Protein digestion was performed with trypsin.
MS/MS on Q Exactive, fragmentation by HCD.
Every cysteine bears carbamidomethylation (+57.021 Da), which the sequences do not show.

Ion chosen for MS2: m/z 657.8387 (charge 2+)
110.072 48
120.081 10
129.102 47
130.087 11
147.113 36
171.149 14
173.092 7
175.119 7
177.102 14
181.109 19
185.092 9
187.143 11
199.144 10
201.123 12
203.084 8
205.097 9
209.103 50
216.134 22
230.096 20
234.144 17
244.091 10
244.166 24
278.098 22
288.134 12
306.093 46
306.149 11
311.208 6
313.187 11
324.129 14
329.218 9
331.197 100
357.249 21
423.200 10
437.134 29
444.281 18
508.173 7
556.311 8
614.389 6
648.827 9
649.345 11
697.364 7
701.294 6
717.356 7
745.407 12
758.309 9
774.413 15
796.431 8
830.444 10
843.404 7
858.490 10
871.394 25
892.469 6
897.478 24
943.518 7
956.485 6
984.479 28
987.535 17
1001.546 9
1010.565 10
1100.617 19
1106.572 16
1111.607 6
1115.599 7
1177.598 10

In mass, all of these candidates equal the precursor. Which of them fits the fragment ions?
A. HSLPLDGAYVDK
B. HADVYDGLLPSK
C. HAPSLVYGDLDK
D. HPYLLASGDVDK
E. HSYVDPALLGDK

(B)
Match counts for b and y ions: 2 for A, 15 for B, 4 for C, 2 for D and 2 for E.

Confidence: 99%
Peak identities:
110.072 → imm. H
129.102 → y1-18
130.087 → y1-17
147.113 → y1
181.109 → a2
185.092 → internal-PS
209.103 → b2
216.134 → y2-18
234.144 → y2
313.187 → y3-18
324.129 → b3
331.197 → y3
423.200 → b4
444.281 → y4
614.389 → y6
648.827 → p-18^2
701.294 → b6
758.309 → b7
843.404 → a8
871.394 → b8
892.469 → y8
956.485 → a9
984.479 → b9
1106.572 → y10
1177.598 → y11